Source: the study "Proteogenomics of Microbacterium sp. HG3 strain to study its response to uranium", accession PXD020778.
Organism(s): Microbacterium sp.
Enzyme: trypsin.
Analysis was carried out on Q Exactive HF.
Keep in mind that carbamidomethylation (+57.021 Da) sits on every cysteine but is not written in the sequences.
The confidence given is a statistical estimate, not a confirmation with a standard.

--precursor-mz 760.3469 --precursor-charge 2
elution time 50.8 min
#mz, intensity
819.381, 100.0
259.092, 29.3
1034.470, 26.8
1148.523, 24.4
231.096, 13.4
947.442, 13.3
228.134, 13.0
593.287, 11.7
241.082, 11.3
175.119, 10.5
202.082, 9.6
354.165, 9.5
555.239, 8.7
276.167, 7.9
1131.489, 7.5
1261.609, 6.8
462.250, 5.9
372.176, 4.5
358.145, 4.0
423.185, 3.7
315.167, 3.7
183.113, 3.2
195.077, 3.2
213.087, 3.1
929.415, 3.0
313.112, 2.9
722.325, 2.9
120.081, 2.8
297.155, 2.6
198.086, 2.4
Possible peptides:
- EELNSQPEMWTR, near certain, 99%
Mods: none; Calculated mass: 1518.6773 Da; Matched intensity: 93%; Measured neutral mass: 1518.679 Da; Order not fixed by the main ion series: none
Assigned peaks: {"175.119": "y1", "202.082": "NS internal", "228.134": "LN internal", "231.096": "a2", "241.082": "b2-H2O", "259.092": "b2", "276.167": "y2", "297.155": "LNS-H2O internal", "315.167": "LNS internal", "354.165": "b3-H2O", "358.145": "PEM internal", "372.176": "b3", "462.250": "y3", "555.239": "b5-H2O", "593.287": "y4", "722.325": "y5", "819.381": "y6", "947.442": "y7", "1034.470": "y8", "1131.489": "y9-NH3", "1148.523": "y9", "1261.609": "y10"}